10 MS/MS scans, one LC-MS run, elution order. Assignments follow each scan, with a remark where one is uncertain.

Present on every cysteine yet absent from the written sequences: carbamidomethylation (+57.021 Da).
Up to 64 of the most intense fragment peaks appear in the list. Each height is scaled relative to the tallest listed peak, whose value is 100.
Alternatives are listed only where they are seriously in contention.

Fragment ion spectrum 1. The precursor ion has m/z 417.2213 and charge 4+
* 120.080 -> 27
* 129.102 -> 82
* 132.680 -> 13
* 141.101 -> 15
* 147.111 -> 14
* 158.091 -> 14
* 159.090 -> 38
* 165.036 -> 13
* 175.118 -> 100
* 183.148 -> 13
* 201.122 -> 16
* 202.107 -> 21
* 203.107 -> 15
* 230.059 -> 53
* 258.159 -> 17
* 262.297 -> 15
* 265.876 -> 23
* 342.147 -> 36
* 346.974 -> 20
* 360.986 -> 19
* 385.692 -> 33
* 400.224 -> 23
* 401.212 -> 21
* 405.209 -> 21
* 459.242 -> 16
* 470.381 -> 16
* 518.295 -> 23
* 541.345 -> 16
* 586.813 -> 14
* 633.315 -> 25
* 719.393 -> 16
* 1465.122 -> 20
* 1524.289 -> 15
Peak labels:
ion	m/z
y1-NH3	158.091
immonium W	159.090
y1	175.118
y3++	203.107
y6++	385.692
y3	405.209
y4	518.295
y5	633.315
Peptide: GKKPAWVEHDLTER
Posterior probability: 90%
Alternative assignments: none in contention

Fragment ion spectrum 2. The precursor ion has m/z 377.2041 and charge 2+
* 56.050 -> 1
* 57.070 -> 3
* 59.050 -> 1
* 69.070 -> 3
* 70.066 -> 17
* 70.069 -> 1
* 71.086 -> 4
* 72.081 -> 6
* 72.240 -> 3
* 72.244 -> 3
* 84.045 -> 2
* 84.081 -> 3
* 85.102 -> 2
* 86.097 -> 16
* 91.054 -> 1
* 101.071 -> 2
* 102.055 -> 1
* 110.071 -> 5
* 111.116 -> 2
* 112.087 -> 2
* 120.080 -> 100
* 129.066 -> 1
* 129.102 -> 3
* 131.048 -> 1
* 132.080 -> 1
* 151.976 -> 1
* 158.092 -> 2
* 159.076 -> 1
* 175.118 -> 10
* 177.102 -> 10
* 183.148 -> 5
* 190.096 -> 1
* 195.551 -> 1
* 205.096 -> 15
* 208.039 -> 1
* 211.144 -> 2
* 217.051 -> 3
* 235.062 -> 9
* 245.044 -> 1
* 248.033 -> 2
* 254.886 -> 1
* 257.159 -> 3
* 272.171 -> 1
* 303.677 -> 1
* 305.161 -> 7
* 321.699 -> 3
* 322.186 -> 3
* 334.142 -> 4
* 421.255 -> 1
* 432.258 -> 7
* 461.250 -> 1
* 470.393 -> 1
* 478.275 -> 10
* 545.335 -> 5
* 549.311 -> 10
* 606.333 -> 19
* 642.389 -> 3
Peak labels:
ion	m/z
immonium V	72.081
internal GA-CO	101.071
immonium R-NH3	112.087
immonium F	120.080
internal GA	129.066
y1-NH3	158.092
y1	175.118
a2	177.102
b2	205.096
y2-NH3	305.161
y2	322.186
y3	421.255
y4-NH3	461.250
y4	478.275
y5	549.311
y6	606.333
Peptide: FGAGVFR
Posterior probability: 99%
Alternative assignments: none in contention

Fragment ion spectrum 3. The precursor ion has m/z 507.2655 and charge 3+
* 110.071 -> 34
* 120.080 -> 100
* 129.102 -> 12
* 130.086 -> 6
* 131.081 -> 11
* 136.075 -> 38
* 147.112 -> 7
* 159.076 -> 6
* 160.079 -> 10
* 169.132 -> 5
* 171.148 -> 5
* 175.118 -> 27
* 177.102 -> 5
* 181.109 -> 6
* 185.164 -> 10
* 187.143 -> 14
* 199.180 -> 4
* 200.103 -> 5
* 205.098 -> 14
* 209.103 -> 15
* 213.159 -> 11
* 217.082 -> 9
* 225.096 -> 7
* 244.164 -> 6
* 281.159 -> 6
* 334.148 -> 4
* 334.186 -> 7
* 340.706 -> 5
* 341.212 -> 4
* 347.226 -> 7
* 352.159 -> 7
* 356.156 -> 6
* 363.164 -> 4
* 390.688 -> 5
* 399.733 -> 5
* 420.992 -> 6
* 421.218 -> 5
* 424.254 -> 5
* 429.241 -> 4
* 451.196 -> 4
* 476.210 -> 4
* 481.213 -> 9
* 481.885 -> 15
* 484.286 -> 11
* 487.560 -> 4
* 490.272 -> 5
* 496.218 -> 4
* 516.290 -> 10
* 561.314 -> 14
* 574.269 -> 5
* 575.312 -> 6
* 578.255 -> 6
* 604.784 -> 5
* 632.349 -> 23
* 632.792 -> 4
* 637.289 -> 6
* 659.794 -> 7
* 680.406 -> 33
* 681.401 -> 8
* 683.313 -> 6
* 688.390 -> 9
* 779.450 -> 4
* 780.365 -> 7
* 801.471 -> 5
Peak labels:
ion	m/z
immonium H	110.071
immonium F	120.080
y1-H2O	129.102
y1-NH3	130.086
internal SA-CO	131.081
immonium Y	136.075
y1	147.112
internal SA	159.076
a2	177.102
internal AQ	200.103
b2	205.098
internal HS	225.096
internal PVH	334.186
y6++	340.706
y3	347.226
internal AQY	363.164
internal PVHS	421.218
y4	484.286
b6	578.255
y6	680.406
Peptide: FGSSAQYVPVHSIK
Posterior probability: 90%
Alternative assignments: none in contention

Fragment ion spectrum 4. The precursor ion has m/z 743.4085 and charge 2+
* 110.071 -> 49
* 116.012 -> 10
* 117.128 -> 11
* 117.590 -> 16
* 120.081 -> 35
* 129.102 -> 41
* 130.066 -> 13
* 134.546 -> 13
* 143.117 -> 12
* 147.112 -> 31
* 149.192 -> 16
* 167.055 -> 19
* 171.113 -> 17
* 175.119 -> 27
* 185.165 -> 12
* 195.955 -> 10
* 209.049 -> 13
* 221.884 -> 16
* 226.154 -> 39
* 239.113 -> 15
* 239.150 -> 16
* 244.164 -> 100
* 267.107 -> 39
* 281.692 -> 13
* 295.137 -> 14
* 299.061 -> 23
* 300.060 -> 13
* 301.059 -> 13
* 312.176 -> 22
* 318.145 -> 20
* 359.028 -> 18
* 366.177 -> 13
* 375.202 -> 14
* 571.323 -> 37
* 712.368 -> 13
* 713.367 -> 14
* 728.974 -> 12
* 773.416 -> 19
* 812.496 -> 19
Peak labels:
ion	m/z
y1-H2O	129.102
a2	143.117
y1	147.112
b2	171.113
y2-H2O	226.154
y2	244.164
b3	318.145
y3	375.202
y5	571.323
y7	812.496
Peptide: GIM[+15.9949]EQVIKPVMPK
Posterior probability: 99%
Alternative assignments: none in contention

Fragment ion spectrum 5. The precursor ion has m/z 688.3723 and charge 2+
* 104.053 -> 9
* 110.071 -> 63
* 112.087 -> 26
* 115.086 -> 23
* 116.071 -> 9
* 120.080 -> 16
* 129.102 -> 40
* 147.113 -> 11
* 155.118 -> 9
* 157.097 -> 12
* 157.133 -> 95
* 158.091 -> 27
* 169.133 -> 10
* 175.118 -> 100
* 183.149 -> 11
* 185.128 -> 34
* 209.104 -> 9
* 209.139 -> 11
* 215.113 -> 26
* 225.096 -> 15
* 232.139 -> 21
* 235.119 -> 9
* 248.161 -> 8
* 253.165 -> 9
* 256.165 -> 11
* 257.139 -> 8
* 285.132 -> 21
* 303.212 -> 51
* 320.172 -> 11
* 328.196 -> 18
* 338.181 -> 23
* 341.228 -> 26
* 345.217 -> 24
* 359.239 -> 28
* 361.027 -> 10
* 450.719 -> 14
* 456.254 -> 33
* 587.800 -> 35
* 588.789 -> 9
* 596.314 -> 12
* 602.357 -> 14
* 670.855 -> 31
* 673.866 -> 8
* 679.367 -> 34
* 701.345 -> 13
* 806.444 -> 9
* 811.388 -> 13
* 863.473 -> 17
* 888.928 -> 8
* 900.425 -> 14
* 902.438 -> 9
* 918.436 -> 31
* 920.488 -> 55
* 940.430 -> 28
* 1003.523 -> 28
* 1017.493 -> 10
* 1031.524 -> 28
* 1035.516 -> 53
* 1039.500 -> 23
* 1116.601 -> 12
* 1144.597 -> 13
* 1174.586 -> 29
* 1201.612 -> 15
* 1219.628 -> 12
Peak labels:
ion	m/z
immonium R-NH3	112.087
immonium F	120.080
a2	157.133
y1-NH3	158.091
y1	175.118
b2	185.128
y2-NH3	215.113
y2	232.139
y3-NH3	328.196
b3	341.228
b10-H2O++	450.719
b4	456.254
y12-NH3++	587.800
y12++	596.314
y6	602.357
precursor-H2O++	679.367
y8	806.444
y9	863.473
b10-H2O	900.425
b10	918.436
y10	920.488
a11	1003.523
y11-H2O	1017.493
b11	1031.524
y11	1035.516
b12	1144.597
y12-NH3	1174.586
b13	1201.612
Peptide: AIRDGGGFGSIIGR
Posterior probability: 99%
Alternative assignments: none in contention

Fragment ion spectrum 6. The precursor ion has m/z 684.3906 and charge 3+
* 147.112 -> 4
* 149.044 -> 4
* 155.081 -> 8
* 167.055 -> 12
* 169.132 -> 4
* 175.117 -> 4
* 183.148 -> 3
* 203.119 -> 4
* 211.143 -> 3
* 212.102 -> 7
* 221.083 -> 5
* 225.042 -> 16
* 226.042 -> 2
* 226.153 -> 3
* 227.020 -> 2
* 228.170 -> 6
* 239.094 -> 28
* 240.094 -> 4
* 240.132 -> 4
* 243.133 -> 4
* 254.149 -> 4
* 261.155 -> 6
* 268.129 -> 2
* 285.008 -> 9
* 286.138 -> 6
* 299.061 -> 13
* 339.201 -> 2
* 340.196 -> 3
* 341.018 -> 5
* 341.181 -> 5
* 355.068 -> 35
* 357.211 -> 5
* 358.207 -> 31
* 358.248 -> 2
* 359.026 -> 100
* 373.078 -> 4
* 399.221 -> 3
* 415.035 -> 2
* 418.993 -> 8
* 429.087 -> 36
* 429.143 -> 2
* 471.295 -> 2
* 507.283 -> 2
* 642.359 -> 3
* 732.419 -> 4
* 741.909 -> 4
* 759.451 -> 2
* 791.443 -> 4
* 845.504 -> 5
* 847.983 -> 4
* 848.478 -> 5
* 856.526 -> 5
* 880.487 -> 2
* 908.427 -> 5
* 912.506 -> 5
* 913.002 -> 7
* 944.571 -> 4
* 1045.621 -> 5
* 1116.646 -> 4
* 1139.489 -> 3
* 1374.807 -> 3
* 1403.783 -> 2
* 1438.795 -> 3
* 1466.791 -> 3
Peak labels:
ion	m/z
y1	147.112
b2-NH3	211.143
b2	228.170
y2	261.155
b3-H2O	339.201
y3-H2O	340.196
y3-NH3	341.181
b3	357.211
y3	358.207
y4	471.295
y11++	642.359
y13++	741.909
y14++	791.443
y15++	847.983
b8-NH3	848.478
y16++	912.506
y16++ 13C	913.002
Peptide: VKELVAQPIRDAIM[+15.9949]IPNK
Posterior probability: 99%
Alternative assignments: none in contention

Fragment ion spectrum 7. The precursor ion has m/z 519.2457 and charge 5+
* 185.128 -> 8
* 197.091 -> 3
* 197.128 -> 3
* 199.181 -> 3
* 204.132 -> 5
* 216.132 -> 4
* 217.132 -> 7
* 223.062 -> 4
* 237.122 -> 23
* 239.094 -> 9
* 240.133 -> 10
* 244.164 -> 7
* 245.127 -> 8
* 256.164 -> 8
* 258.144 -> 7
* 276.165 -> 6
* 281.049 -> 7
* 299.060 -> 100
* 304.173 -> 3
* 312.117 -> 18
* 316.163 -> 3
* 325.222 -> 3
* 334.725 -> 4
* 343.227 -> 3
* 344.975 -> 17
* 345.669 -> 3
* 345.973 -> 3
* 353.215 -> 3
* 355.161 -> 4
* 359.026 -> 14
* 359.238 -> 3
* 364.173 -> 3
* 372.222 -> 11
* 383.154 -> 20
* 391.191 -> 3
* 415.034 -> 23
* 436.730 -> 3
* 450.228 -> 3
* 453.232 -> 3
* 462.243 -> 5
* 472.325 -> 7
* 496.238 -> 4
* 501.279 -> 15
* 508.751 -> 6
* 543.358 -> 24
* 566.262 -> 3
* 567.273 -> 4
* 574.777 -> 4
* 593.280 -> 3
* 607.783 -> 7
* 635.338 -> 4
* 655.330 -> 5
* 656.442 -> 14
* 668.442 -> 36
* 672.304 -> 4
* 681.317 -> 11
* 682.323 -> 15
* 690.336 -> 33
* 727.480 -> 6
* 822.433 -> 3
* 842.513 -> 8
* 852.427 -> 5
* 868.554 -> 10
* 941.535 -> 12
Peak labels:
ion	m/z
a2	237.122
y2	276.165
y5++	345.669
b7++	450.228
y7++	453.232
y3	462.243
y8-H2O++	508.751
y9-NH3++	566.262
y9++	574.777
y4	593.280
b9++	607.783
b5	655.330
b10++	672.304
y11-NH3++	681.317
y5	690.336
Peptide: TYPRHPFWEETNESKPMWTR
Posterior probability: 99%
Alternative assignments: none in contention
Probable second peptide in the scan: VASIPVLIAR/2 at m/z 519.83, with b3 258.144, y3 359.238, y6 668.442, y8 868.554

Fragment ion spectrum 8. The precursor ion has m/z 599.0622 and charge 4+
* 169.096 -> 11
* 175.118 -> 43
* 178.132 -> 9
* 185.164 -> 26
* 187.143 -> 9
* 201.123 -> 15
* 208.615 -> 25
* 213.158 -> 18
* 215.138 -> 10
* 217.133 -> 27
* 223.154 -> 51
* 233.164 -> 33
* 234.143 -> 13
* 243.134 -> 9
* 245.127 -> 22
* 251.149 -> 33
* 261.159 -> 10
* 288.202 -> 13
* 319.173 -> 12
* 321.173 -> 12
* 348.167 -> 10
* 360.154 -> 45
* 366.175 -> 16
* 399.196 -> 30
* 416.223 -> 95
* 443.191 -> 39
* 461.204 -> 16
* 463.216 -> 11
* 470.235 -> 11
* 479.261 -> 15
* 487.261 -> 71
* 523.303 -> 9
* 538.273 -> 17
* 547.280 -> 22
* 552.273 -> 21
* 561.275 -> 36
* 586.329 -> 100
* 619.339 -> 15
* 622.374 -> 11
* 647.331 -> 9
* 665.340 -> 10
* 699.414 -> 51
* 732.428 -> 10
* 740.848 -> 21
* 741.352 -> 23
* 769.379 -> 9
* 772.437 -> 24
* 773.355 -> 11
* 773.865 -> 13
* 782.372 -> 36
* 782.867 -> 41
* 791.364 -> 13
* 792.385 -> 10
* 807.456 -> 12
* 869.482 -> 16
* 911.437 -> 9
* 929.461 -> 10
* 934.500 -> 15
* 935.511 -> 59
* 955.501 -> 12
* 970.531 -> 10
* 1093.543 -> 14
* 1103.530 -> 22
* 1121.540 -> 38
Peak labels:
ion	m/z
internal AP	169.096
y1	175.118
internal IV-CO	185.164
internal TL-CO	187.143
a2	201.123
y4++	208.615
internal IV	213.158
internal TL	215.138
internal HL-CO	223.154
y2-NH3	245.127
internal HL	251.149
y3	319.173
b3-H2O	348.167
internal PFD	360.154
b3	366.175
y4-NH3	399.196
y4	416.223
internal PFDT	461.204
b8++	463.216
y5-NH3	470.235
b4	479.261
y5	487.261
b10-H2O++	552.273
b10++	561.275
y6	586.329
y7	699.414
b13++	740.848
b13++ 13C	741.352
b14-H2O++	782.372
b14-H2O++ 13C	782.867
b14++	791.364
a10	1093.543
b10-H2O	1103.530
b10	1121.540
Peptide: EVHLHHDGPVPFDTLIVAPGSR
Posterior probability: 99%
Alternative assignments: none in contention

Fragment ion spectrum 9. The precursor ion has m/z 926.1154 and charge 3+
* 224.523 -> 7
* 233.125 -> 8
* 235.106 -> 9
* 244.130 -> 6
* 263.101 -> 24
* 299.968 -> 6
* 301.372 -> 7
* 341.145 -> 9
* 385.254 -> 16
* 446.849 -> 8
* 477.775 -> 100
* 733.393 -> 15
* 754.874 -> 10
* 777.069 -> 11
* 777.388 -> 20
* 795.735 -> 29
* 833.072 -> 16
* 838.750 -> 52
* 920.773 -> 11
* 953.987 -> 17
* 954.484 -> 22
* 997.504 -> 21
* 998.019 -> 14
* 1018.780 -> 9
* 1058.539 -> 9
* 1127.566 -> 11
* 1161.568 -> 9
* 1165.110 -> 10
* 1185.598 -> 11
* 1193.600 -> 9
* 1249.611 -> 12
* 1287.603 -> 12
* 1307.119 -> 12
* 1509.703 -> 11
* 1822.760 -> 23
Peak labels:
ion	m/z
a2	235.106
b2	263.101
internal EGGP	341.145
y3	385.254
y8++	477.775
y12++	733.393
y22+++	795.735
y23+++	838.750
y17-NH3++	953.987
y17-NH3++ 13C	954.484
y18-NH3++	997.504
y20-NH3++	1127.566
Peptide: FDEGGPYSSSGARPWIDAVNREPIR
Posterior probability: 60%
Alternative assignments: something unlisted, probability 40%

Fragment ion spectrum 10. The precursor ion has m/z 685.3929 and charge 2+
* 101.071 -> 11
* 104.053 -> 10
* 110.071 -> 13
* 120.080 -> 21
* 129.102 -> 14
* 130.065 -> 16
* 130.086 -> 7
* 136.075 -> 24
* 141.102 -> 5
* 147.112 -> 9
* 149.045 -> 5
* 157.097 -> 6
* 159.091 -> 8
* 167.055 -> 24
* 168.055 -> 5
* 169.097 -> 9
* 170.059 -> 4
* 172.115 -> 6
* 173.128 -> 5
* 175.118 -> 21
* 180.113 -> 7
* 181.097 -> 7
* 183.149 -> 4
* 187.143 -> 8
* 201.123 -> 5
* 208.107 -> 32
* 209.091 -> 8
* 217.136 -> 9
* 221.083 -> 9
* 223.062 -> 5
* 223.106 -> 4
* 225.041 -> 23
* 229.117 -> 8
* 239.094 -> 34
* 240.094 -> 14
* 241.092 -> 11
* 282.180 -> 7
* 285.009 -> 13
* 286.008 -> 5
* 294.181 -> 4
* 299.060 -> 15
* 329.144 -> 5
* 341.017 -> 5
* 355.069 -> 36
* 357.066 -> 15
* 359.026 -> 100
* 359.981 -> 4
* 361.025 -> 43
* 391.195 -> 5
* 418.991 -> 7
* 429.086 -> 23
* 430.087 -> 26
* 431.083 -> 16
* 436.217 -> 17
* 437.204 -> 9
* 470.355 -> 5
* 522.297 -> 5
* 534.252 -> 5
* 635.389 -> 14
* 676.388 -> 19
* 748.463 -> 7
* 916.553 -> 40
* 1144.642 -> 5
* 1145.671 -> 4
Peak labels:
ion	m/z
a1	101.071
immonium F	120.080
y1	175.118
b2-H2O	208.107
b2-NH3	209.091
internal PAI	282.180
b4-H2O	436.217
b4-NH3	437.204
y4	522.297
b5-NH3	534.252
y5	635.389
precursor-H2O++	676.388
y6	748.463
y8	916.553
y10	1144.642
Peptide: QPIDPAILSFLR
Posterior probability: 90%
Alternative assignments: none in contention

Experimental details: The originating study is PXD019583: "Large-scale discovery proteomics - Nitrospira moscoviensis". The sample derives from Nitrospira moscoviensis. Recorded for this sample: run type: fraction series; strain: M-1; genome: NZ_CP011801.1; material: cells; medium: NOB mineral salts medium with nitrite; setting: membrane bioreactor, steady state; extract: soluble protein fraction, high pH reversed-phase fractionated; fraction: high pH fraction 6. The protease used was trypsin. Mass spectrometer used: Q Exactive.